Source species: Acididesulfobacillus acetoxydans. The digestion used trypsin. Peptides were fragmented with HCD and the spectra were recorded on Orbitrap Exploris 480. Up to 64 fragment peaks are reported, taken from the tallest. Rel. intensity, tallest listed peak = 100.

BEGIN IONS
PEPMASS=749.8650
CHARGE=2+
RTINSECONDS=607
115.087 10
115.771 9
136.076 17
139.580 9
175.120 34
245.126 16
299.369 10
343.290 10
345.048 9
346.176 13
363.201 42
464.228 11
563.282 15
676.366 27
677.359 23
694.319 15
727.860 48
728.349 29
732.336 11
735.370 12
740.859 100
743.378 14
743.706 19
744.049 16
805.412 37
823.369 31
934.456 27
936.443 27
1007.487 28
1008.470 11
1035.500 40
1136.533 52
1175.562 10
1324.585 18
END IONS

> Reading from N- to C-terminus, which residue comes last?
Arginine, R.

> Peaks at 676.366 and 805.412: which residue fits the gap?
With a residue mass of 129.043, glutamate (E) matches the gap of 129.046.

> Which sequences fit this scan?
SGYRTEEIAETSR [confident]

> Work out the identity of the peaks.
175.120 is y1, 363.201 is y3, 563.282 is y5, 676.366 is y6, 805.412 is y7, 934.456 is y8, 1035.500 is y9, 464.228 is b4, 694.319 is b6, 823.369 is b7, 936.443 is b8, 1007.487 is b9, 1136.533 is b10, 245.126 is y2-NH3, 346.176 is y3-NH3, 740.859 is precursor-H2O 2+, 136.076 is Imm-Y

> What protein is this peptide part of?
Amino acid/polyamine transporter I (DEACI_1035, A0A8S0WEU2), residues 505 to 517.

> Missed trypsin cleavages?
n = 1; after R4.